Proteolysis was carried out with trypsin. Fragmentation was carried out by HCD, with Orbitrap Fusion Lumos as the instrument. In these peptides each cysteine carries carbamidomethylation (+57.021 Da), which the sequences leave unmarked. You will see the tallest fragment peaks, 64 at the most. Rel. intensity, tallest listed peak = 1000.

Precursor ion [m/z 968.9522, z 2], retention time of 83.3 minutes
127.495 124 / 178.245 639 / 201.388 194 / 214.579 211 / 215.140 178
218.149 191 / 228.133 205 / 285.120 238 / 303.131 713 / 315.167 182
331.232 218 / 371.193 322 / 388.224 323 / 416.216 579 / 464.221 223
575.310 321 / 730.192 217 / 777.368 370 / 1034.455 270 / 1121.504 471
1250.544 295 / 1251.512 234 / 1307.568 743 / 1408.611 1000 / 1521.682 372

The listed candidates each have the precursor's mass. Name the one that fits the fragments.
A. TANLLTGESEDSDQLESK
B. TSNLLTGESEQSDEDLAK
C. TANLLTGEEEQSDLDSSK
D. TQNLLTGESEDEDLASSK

Select B (TSNLLTGESEQSDEDLAK). b and y ions matched in the spectrum: 0 for A, 12 for B, 0 for C and 0 for D.

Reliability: 0.99
Ions assigned: y13 1408.611; y12 1307.568; b3 303.131; b4 416.216; y10 1121.504; y14 1521.682; y7 777.368; y5 575.310; y11 1250.544; y9 1034.455; b3-H2O 285.120; y3 331.232; y2 218.149; int(SNL) 315.167; int(LT) 215.140